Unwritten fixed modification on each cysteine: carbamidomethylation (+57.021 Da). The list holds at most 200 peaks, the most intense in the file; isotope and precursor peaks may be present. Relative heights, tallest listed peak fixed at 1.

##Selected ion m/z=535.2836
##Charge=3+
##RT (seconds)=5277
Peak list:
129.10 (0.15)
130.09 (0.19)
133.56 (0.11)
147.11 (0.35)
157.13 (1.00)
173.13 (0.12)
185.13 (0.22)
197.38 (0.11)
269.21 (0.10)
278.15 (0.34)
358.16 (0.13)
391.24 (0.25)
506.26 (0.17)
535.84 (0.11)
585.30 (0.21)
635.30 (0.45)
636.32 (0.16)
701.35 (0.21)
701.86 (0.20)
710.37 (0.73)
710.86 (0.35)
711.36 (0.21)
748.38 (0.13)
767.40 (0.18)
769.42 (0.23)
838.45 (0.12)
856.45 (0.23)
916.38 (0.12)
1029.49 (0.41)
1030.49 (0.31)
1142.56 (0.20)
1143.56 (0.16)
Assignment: ALLREGESLEDLMK (confidence 0.99)
Modifications: none
Mass error: +0.2 ppm
Share of listed intensity explained: 60%
Backbone bonds with an ion: 8 of 13
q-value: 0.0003
Protein's organism: Homo sapiens
Stretches of unproven order: A1-L2, L3-E7
Fragment assignments: 147.11 [y1], 278.15 [y2], 391.24 [y3], 506.26 [y4], 635.30 [y5], 748.38 [y6], 710.37 [y12²⁺], 185.13 [b2], 769.42 [b7], 856.45 [b8], 129.10 [y1-H2O], 130.09 [y1-NH3], 701.35 [y12-H2O²⁺], 838.45 [b8-H2O], 157.13 [a2]

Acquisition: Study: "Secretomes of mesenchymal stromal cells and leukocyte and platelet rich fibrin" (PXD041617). Organism(s): Homo sapiens. Recorded for this sample: material: L-PRF conditioned medium; extract: conditioned medium, 3 kDa ultrafiltration. The proteins were cleaved with trypsin. Run on LTQ Orbitrap Elite, fragmented with HCD.